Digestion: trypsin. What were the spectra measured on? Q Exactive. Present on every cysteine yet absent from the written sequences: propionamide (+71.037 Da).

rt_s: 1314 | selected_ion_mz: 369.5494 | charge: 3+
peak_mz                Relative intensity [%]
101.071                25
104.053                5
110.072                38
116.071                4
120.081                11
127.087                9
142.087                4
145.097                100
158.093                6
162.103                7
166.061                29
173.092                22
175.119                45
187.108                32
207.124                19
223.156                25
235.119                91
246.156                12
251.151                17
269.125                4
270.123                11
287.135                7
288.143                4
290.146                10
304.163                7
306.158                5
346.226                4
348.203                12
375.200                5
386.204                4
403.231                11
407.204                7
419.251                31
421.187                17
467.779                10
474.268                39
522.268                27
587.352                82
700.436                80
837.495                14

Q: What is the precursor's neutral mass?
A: Applying (m/z − 1.00728) × 3 yields 1105.626 Da.

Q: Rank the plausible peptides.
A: TAPHIIAVER, very high, 99%

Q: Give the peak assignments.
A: 145.097 is a2; 235.119 is PH internal; 587.352 is y5; 700.436 is y6; 175.119 is y1; 474.268 is y4; 110.072 is imm. H; 419.251 is y7(2+); 223.156 is HI-28 internal; 173.092 is b2; 207.124 is PH-28 internal; 251.151 is HI internal; 837.495 is y7; 348.203 is PHI internal; 403.231 is y3; 467.779 is y8(2+); 407.204 is b4; 287.135 is y2-17; 304.163 is y2; 158.093 is y1-17; 306.158 is APH internal; 386.204 is y3-17

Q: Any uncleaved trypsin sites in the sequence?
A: No missed cleavages.

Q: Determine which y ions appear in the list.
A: y1, y2, y3, y4, y5, y6, y7 and y8.

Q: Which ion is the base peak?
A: m/z: 145.097 | Ion: a2 | Description: the first 2 residues (TA), charge 1+, minus CO